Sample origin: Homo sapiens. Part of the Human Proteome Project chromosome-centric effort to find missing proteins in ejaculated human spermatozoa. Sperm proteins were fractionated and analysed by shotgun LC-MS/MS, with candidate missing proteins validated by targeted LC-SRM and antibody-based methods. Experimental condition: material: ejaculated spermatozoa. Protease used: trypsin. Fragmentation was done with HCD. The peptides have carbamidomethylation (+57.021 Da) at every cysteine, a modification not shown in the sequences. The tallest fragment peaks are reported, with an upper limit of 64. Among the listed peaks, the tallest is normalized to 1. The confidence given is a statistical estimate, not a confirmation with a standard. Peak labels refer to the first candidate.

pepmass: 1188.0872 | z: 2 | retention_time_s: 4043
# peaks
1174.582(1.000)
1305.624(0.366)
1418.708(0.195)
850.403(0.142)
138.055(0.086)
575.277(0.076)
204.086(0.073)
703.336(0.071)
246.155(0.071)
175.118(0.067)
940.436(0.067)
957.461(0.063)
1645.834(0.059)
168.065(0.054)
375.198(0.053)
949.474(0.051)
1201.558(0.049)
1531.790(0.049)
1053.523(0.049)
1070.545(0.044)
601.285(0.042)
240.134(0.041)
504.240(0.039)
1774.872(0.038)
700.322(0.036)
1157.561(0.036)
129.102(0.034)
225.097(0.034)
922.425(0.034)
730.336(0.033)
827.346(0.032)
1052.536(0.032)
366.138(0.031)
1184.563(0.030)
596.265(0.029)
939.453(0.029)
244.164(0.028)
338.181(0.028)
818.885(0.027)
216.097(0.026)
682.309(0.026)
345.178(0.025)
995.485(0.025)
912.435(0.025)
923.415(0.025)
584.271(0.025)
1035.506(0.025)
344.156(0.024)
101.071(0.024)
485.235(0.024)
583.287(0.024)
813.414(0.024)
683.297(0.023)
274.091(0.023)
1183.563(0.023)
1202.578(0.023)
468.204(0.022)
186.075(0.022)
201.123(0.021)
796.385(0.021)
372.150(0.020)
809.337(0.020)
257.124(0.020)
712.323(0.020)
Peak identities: 175.118 y(1) +R, 246.155 y(2) +A, 375.198 y(3) +E, 504.240 y(4) +E, 575.277 y(5) +A, 703.336 y(6) +Q, 850.403 y(7) +F, 949.474 y(8) +V, 1174.582 y(10) +PQ, 1305.624 y(11) +M, 1418.708 y(12) +L, 1531.790 y(13) +L, 1645.834 y(14) +N, 1774.872 y(15) +E, 345.178 b(4), 730.336 b(7) +QQE, 957.461 b(9) +NL, 1070.545 b(10) +L, 1157.561 y(10)-NH3, 240.134 b(3)-H2O, 583.287 b(6)-H2O, 584.271 b(6)-NH3, 712.323 b(7)-H2O, 827.346 b(8)-NH3, 939.453 b(9)-H2O, 940.436 b(9)-NH3, 1052.536 b(10)-H2O, 1053.523 b(10)-NH3, 1184.563 b(11)-NH3, 201.123 int SL, 216.097 int SQ, 257.124 int QQ, 344.156 int SQQ, 372.150 int QEN, 485.235 int QENL, 101.071 immonium Q
Call: GSLSQQENLLMPQVFQAEEAR
Confidence: 99%
Calculated mass: 2374.1587 Da
Cleavages seen: 15 of 20
Protein: Radial spoke head protein 6 homolog A (RSPH6A, Q9H0K4)
Protein positions: 61-81
Organism: Homo sapiens